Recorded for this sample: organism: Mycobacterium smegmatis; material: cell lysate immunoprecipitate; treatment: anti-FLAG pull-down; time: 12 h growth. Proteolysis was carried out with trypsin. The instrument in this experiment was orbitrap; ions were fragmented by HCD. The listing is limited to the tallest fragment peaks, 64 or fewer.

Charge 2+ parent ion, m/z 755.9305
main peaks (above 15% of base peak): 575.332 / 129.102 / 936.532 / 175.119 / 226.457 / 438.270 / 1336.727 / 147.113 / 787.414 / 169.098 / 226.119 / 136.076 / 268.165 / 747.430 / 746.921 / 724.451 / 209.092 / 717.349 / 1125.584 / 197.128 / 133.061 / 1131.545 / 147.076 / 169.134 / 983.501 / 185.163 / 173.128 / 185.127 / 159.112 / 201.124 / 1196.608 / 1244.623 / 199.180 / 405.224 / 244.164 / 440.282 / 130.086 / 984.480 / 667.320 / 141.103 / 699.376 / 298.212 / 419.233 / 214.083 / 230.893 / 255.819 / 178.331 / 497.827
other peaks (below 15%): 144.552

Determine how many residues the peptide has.
It has 15 residues.

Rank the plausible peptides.
1. LAIAAAGRPDVVAMR | 0.99

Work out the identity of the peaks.
175.119 = y1+ | 185.127 = b2+ | 298.212 = b3+ | 440.282 = b5+ | 575.332 = y5+ | 699.376 = y14++ | 724.451 = b8+ | 746.921 = precursor-H2O++ | 747.430 = precursor-NH3++ | 787.414 = y7+ | 936.532 = b10+ | 983.501 = y9-NH3+ | 1125.584 = y11-NH3+ | 1196.608 = y12-NH3+ | 1336.727 = b14+

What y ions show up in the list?
y1, y5, y7 and y14.

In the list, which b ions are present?
b2, b3, b5, b8, b10 and b14.